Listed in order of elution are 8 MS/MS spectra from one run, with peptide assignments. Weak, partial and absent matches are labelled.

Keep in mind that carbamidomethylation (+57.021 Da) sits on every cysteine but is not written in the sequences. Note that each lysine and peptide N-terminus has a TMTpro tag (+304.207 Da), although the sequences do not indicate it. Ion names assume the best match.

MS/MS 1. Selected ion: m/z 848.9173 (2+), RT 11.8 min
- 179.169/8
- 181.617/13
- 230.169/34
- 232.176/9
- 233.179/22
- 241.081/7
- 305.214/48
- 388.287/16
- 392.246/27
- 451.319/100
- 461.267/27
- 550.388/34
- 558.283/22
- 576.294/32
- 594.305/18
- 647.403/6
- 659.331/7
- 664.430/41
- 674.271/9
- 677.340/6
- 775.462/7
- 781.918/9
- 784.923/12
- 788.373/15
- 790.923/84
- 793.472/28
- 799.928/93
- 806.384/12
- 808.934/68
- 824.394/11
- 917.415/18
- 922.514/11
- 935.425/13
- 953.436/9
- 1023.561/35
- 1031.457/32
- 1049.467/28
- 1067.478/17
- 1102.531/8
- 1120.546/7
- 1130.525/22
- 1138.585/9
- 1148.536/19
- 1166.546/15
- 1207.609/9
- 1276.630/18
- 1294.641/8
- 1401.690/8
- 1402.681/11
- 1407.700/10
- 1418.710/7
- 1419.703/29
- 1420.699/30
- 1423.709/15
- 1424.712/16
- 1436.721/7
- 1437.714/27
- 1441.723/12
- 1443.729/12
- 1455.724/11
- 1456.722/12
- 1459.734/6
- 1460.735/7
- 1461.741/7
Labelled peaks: 451.319: y1; 550.388: y2; 664.430: y3; 793.472: y4; 922.514: y5; 1023.561: y6; 1138.585: y7; 392.246: b1; 674.271: b3; 647.403: y3-NH3; 775.462: y4-H2O; 1207.609: y8-H3PO4; 461.267: b2-H3PO4; 576.294: b3-H3PO4; 677.340: b4-H3PO4; 806.384: b5-H3PO4; 935.425: b6-H3PO4; 1049.467: b7-H3PO4; 1148.536: b8-H3PO4; 799.928: parent-H3PO4++; 305.214: cleaved tag
Candidate: SS[Phospho]DTEENVK, 98%
Backbone bonds with an ion: 8 of 8
From protein: Myc proto-oncogene protein (MYC, P01106)
Protein positions: 362-370
Residues the ladder does not order: none

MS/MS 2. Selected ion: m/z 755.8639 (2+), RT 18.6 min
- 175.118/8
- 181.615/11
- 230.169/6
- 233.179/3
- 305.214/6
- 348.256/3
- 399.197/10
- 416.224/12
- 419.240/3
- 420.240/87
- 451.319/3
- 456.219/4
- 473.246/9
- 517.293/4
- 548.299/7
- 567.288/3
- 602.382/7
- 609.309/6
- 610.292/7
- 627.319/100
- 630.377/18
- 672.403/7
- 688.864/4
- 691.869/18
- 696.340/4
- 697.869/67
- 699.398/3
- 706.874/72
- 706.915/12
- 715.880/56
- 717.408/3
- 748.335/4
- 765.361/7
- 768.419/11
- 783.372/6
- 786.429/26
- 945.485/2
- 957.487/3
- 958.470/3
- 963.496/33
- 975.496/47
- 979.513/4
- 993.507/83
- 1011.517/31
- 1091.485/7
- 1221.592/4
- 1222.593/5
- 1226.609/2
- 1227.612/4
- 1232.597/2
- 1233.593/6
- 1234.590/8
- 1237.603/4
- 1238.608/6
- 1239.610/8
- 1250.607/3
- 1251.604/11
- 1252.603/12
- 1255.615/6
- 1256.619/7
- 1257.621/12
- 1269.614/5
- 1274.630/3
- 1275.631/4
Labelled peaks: 175.118: y1; 416.224: y4; 473.246: y5; 627.319: y7; 1091.485: y11; 420.240: b1; 517.293: b2; 630.377: b3; 717.408: b4; 399.197: y4-NH3; 456.219: y5-NH3; 609.309: y7-H2O; 610.292: y7-NH3; 696.340: y8-H3PO4; 783.372: y9-H3PO4; 993.507: y11-H3PO4; 699.398: b4-H2O; 786.429: b5-H3PO4; 602.382: a3; 706.874: parent-H3PO4++; 305.214: cleaved tag
Candidate: DPLSS[Phospho]PGGPGSR, 99%
Backbone bonds with an ion: 8 of 11
From protein: Echinoderm microtubule-associated protein-like 3 (EML3, Q32P44)
Protein positions: 194-205
Residues the ladder does not order: P6-G7, P9-S11

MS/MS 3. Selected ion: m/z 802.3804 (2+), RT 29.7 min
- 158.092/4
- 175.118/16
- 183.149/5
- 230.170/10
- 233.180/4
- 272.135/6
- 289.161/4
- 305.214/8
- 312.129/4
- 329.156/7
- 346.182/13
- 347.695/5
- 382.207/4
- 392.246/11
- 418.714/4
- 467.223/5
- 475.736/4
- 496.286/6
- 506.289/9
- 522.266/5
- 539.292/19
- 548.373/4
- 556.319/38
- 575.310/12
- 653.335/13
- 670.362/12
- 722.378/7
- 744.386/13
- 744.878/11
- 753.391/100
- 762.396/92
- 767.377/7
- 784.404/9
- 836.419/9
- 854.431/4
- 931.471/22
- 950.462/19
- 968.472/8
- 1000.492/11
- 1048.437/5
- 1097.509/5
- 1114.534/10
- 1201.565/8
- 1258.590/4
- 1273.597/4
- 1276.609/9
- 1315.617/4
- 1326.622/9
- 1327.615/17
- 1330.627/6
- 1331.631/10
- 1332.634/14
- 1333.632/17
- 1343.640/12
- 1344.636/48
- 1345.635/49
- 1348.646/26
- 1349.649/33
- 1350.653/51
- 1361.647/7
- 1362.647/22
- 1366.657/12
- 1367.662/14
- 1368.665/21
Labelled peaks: 175.118: y1; 289.161: y2; 346.182: y3; 556.319: y5; 670.362: y6; 784.404: y7; 931.471: y8; 392.246: b1; 506.289: b2; 1048.437: b6; 158.092: y1-NH3; 272.135: y2-NH3; 329.156: y3-NH3; 539.292: y5-NH3; 653.335: y6-NH3; 767.377: y7-NH3; 1000.492: y9-H3PO4; 1114.534: y10-H3PO4; 575.310: b3-H3PO4; 722.378: b4-H3PO4; 836.419: b5-H3PO4; 950.462: b6-H3PO4; 753.391: parent-H3PO4++; 382.207: internal NPLG; 305.214: cleaved tag
Candidate: SNS[Phospho]FNNPLGNR, 99%
Backbone bonds with an ion: 9 of 10
From protein: Serine/threonine-protein kinase LATS1 (LATS1, O95835)
Protein positions: 462-472
Residues the ladder does not order: P7-L8

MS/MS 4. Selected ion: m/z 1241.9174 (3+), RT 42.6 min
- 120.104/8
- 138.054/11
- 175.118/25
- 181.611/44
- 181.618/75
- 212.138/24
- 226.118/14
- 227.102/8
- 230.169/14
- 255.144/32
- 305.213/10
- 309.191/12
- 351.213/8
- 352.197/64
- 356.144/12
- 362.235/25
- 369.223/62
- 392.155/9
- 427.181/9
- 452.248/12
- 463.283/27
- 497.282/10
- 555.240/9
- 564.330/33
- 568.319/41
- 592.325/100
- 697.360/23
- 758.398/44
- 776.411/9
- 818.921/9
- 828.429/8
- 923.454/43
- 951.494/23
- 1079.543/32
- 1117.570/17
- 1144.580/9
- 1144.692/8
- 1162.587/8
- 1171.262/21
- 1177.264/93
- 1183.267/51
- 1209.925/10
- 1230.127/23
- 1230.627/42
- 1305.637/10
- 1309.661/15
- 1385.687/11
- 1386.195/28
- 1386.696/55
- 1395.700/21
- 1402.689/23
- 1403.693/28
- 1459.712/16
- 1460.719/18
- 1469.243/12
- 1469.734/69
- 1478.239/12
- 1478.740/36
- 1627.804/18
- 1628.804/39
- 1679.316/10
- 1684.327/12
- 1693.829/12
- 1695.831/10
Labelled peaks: 175.118: y1; 369.223: y3; 497.282: y4; 568.319: y5; 697.360: y6; 923.454: y8; 1079.543: y10; 1305.637: y12; 1402.689: y13; 1459.712: y14; 1627.804: y16; 362.235: b1; 463.283: b2; 592.325: b3; 255.144: y2-NH3; 351.213: y3-H2O; 352.197: y3-NH3; 758.398: b5-H3PO4; 564.330: a3; 226.118: internal PAG; 356.144: internal PEE; 427.181: internal PEEA; 555.240: internal PEEAQ; 305.213: cleaved tag; 1403.693: y13 isotope; 1460.719: y14 isotope
Candidate: GTEPS[Phospho]PGGTPQPSRPVS[Phospho]PAGPPEGVPEEAQPPR, 30% or GTEPS[Phospho]PGGT[Phospho]PQPSRPVSPAGPPEGVPEEAQPPR, 25% or GTEPSPGGT[Phospho]PQPSRPVS[Phospho]PAGPPEGVPEEAQPPR, 20% or GTEPS[Phospho]PGGTPQPS[Phospho]RPVSPAGPPEGVPEEAQPPR, 10%

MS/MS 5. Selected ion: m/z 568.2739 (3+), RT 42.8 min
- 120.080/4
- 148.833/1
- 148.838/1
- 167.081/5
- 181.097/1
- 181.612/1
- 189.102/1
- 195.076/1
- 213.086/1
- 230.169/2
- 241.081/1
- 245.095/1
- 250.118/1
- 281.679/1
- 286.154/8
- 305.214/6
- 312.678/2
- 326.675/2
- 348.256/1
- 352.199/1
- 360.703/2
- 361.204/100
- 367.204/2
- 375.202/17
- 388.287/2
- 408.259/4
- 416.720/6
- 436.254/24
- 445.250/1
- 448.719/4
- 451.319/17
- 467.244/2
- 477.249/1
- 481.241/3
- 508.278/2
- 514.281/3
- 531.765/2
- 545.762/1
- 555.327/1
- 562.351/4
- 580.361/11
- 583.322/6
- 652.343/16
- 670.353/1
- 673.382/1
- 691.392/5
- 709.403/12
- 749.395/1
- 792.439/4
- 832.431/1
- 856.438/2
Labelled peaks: 451.319: y1; 580.361: y2; 709.403: y3; 856.438: y4; 477.249: y5++; 436.254: b1; 583.322: b2; 562.351: y2-H2O; 281.679: y2-H2O++; 691.392: y3-H2O; 792.439: y4-CH4SO; 445.250: y5-CH4SO++; 652.343: b3-H3PO4; 749.395: b4-H3PO4; 408.259: a1; 555.327: a2; 120.080: immonium F; 305.214: cleaved tag
Candidate: MFS[Phospho]PM[Oxidation]EEK, 99%
Backbone bonds with an ion: 7 of 7
From protein: AF4/FMR2 family member 4 (AFF4, Q9UHB7)
Protein positions: 692-699
Residues the ladder does not order: none

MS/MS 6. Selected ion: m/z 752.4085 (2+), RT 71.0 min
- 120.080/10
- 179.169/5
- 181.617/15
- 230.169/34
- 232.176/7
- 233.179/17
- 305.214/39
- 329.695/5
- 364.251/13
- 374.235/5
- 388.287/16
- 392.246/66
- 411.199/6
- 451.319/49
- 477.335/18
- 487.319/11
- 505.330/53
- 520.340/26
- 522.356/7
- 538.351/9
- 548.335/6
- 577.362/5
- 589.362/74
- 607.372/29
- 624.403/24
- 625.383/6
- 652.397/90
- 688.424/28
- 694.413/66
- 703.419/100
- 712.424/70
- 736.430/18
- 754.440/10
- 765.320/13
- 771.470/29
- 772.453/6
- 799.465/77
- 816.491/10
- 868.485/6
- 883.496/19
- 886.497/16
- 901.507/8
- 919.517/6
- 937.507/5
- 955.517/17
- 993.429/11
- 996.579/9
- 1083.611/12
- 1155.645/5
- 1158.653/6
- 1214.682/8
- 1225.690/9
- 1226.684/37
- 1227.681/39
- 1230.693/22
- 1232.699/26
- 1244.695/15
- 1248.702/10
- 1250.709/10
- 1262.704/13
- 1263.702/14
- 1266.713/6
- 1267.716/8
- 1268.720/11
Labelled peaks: 451.319: y1; 392.246: b1; 505.330: b2; 652.397: b3; 799.465: b4; 886.497: b5; 520.340: y2-H3PO4; 607.372: y3-H3PO4; 754.440: y4-H3PO4; 901.507: y5-H3PO4; 487.319: b2-H2O; 868.485: b5-H2O; 955.517: b6-H3PO4; 364.251: a1; 477.335: a2; 624.403: a3; 771.470: a4; 703.419: parent-H3PO4++; 120.080: immonium F; 305.214: cleaved tag
Candidate: SLFFSS[Phospho]K, 90% or SLFFS[Phospho]SK, 10%
Backbone bonds with an ion: 6 of 6
From protein: Rho GTPase-activating protein 29 (ARHGAP29, Q52LW3)
Protein positions: 925-931
Residues the ladder does not order: none

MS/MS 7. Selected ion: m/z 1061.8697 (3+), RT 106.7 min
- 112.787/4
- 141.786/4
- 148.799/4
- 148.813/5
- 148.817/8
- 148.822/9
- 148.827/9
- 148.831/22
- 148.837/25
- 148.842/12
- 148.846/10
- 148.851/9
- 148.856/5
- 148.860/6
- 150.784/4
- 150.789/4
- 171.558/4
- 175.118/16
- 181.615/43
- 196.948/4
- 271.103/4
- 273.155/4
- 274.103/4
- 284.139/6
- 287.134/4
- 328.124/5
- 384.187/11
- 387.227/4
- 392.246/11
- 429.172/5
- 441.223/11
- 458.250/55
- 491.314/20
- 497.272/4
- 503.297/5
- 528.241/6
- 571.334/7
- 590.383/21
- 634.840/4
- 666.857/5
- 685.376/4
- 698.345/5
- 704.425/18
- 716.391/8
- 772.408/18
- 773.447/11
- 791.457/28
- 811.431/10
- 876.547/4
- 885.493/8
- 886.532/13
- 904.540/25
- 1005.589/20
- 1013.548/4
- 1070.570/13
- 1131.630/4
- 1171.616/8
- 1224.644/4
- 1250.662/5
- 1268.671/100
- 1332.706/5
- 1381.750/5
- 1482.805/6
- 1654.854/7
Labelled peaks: 175.118: y1; 458.250: y3; 571.334: y4; 685.376: y5; 772.408: y6; 885.493: y7; 1013.548: y8; 1070.570: y9; 1171.616: y10; 1268.671: y11; 634.840: y11++; 1381.750: y12; 1482.805: y13; 1654.854: y15; 392.246: b1; 491.314: b2; 590.383: b3; 704.425: b4; 791.457: b5; 904.540: b6; 1005.589: b7; 441.223: y3-NH3; 1250.662: y11-H2O; 773.447: b5-H2O; 886.532: b6-H2O; 1131.630: b9-H3PO4; 1332.706: b11-H3PO4; 876.547: a6; 274.103: internal GDT; 284.139: internal PW; 287.134: internal TGQ; 384.187: internal PTGQ; 497.272: internal PTGQL
Candidate: SVVNSITGS[Phospho]SNVGDTLPTGQLSNIPWR, 75% or SVVNSITGSS[Phospho]NVGDTLPTGQLSNIPWR, 25%
From protein: AP-3 complex subunit mu-1 (AP3M1, Q9Y2T2)
Protein positions: 142-168

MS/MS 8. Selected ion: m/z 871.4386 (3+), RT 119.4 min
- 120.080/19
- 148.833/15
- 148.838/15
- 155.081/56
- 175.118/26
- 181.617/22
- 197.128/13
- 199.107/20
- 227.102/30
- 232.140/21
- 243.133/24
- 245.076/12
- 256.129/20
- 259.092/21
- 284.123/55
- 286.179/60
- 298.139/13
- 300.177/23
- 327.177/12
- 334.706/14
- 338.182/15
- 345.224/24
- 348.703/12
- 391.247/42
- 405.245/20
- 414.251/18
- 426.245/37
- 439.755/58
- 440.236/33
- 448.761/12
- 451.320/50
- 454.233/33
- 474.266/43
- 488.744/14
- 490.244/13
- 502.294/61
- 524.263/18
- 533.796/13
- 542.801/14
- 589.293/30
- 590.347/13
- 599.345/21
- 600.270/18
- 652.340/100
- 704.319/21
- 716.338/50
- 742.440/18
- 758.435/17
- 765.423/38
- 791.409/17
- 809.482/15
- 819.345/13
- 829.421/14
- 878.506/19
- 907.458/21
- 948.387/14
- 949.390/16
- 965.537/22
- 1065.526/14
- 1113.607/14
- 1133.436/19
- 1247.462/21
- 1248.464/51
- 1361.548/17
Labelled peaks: 175.118: y1; 490.244: y4; 716.338: y6; 829.421: y7; 600.270: b3; 907.458: b6; 1065.526: b8; 426.245: y4-CH4SO; 652.340: y6-CH4SO; 765.423: y7-CH4SO; 878.506: y8-CH4SO; 965.537: y9-CH4SO; 502.294: b3-H3PO4; 599.345: b4-H3PO4; 809.482: b6-H3PO4; 120.080: immonium F
Candidate: GAS[Phospho]PPISAIEEFSIIPEAPM[Oxidation]R, 90%
Backbone bonds with an ion: 7 of 20
Residues the ladder does not order: G1-S3, P4-I6, S7-A8, I9-I14, P16-E17, A18-M20

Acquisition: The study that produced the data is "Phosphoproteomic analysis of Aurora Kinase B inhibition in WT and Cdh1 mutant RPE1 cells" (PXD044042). The sample under study is from Homo sapiens. Conditions of this sample: strain: RPE1; material: cells; tmt mix: wild type and Cdh1 mutant, barasertib and untreated. The protease used was trypsin. The instrument was Orbitrap Eclipse, and the fragmentation method was HCD.